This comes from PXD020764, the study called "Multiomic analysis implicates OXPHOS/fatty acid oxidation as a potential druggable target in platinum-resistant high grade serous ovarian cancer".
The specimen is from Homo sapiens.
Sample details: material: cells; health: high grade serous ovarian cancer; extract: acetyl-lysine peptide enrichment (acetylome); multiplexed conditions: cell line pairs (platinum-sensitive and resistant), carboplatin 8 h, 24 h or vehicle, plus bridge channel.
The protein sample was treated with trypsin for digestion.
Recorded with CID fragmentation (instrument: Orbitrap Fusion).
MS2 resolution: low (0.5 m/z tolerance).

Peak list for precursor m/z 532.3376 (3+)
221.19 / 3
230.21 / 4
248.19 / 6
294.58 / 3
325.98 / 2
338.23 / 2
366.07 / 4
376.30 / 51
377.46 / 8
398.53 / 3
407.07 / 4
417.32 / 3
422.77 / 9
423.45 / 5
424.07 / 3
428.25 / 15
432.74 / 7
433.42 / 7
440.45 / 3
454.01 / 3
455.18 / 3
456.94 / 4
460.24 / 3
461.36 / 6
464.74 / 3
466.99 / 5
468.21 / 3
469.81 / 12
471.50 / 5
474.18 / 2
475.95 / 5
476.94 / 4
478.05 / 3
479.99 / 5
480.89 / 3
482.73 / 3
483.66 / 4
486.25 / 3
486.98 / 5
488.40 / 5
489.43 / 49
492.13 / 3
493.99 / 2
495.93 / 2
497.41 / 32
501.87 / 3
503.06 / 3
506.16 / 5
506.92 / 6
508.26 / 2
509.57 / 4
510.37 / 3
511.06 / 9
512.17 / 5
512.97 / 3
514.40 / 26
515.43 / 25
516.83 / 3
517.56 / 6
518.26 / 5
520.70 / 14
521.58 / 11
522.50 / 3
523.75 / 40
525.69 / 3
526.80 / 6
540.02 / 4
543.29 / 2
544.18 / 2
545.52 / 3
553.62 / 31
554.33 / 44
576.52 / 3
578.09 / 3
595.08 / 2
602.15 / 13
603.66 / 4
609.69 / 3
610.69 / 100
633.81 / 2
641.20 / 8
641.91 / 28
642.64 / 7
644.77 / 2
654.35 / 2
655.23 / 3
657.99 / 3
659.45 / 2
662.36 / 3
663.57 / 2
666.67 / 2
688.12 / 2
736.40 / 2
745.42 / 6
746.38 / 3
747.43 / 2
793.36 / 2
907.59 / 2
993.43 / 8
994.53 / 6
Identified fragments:
  376.30 y1
  377.46 y1 isotope
  489.43 y2
  497.41 b4++
  508.26 b2
  553.62 b5++
  610.69 b6++
Suggested sequence: [TMT6plex]-M[Oxidation]MQK[TMT6plex]LLK[TMT6plex]
Confidence: moderate
Lower-ranked matches: none in contention
Precursor neutral mass: 1593.991 Da